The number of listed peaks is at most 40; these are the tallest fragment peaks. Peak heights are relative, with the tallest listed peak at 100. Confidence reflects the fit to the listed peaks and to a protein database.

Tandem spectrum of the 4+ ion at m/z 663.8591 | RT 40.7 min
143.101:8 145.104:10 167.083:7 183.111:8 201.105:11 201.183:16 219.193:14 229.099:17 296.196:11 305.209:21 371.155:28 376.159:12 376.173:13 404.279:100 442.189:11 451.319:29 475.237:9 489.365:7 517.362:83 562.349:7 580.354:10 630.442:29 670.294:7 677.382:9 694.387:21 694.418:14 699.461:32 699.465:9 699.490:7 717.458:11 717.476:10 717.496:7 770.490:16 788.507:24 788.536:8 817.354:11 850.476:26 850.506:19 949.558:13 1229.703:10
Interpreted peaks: y1 +K(itraq8) at 451.319, y2 +E at 580.354, y3 +N at 694.387, y5 +GV at 850.506, y6 +V at 949.558, b1 +(itraq8)-V at 404.279, b2 +I at 517.362, b3 +I at 630.442, b4 +S at 717.476, b5 +A at 788.507, b10 at 1229.703, y2-H2O at 562.349, y3-NH3 at 677.382, b4-H2O at 699.465, b5-H2O at 770.490, a2 at 489.365, int. PM-CO at 201.105, int. PM at 229.099, int. PSAD at 371.155, int. PSADA at 442.189, int. PMFV at 475.237, tag ion at 305.209
Candidate: (itraq8)-VIISAPSADAPMFVVGVNEK(itraq8)
P(correct): 99%
Modifications: an iTRAQ 8-plex tag on the N-terminus and an iTRAQ 8-plex tag on K20 | Calculated monoisotopic mass: 2651.4818 Da | Intensity explained: 69% | Cleavages seen: 11 of 19 | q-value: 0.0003 | Neutral mass: 2651.407 Da | Stretches of unproven order: P6-A10, P11-V14, G16-V17

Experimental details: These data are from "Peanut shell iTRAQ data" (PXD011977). Species sampled: Arachis hypogaea. Recorded for this sample: run type: fraction series; material: shell; extract: high-pH reversed-phase peptide fraction; itraq channels: mixed treatment conditions. Protein digestion was performed with trypsin. Which instrument? TripleTOF 5600.